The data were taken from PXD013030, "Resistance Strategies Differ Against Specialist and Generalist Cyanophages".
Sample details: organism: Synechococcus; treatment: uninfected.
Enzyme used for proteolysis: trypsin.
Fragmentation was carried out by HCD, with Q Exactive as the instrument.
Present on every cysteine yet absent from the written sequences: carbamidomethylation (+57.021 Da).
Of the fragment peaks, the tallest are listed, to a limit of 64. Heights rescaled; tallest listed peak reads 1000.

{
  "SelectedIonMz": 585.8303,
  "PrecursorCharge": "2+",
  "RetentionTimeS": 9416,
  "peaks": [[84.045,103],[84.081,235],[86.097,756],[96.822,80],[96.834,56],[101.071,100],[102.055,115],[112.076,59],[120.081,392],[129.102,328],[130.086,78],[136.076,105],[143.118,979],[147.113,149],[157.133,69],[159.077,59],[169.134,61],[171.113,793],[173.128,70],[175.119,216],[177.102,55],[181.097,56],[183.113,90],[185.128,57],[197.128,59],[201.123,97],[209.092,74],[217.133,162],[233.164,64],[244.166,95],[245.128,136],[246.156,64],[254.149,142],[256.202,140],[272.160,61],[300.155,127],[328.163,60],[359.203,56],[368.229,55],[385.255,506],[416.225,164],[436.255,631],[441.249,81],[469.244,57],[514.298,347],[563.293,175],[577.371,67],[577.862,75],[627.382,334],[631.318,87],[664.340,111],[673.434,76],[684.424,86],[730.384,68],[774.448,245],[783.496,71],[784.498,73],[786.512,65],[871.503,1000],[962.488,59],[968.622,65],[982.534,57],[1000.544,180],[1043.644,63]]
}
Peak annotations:
  175.119 y(1) +R
  385.255 y(3) +PL
  514.298 y(4) +E
  627.382 y(5) +L
  774.448 y(6) +F
  871.503 y(7) +P
  436.255 y(7)^2+
  1000.544 y(8) +E
  171.113 b(2) +AV
  300.155 b(3) +E
  368.229 y(3)-NH3
  982.534 y(8)-H2O
  143.118 a(2)
  272.160 a(3)
  217.133 int PF-CO
  245.128 int PF
  84.045 immonium E-H2O
  86.097 immonium L/I
  102.055 immonium E
  120.081 immonium F
Sequence: AVEPFLEPLR
P(correct): 0.99
Modifications: none
Monoisotopic mass: 1169.6445 Da
Mass error: +1.4 ppm
Bond coverage: 7 of 9